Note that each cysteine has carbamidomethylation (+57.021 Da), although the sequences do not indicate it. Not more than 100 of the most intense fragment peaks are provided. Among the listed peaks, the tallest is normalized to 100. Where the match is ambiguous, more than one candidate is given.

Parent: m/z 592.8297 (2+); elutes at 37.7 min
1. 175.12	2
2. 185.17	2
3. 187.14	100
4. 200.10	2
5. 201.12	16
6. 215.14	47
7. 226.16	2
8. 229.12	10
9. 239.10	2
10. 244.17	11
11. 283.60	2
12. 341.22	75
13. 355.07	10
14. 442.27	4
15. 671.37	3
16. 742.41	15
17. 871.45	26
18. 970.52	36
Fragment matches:
- a2, 187.14
- internal AQ, 200.10
- internal VE-CO, 201.12
- b2, 215.14
- y2-H2O, 226.16
- internal VE, 229.12
- y2, 244.17
- y3, 341.22
- y4, 442.27
- y6, 671.37
- y7, 742.41
- y8, 871.45
- y9, 970.52
Rank 1: TLVEAQTTPPK
Estimated probability: 99%
Modified residues: none
Theoretical neutral mass: 1183.6449 Da
Precursor mass error: -0.0 ppm
Cleavages seen: 7 of 10
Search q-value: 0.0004
Protein: ABC transporter (THAPSDRAFT_22526, B8C1N1)
Residues: 708-718
Order not shown by the fragments: T1-L2, Q6-T7, P10-K11

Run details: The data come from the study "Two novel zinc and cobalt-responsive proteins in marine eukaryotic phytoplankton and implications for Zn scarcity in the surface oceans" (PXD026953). Experimental condition: organism: Thalassiosira pseudonana; strain: CCMP1335; material: whole cells; treatment: cobalt added (no zinc); time: log phase; medium: EDTA-buffered trace metal seawater medium. Cleaved with trypsin. Spectra were acquired on Q Exactive.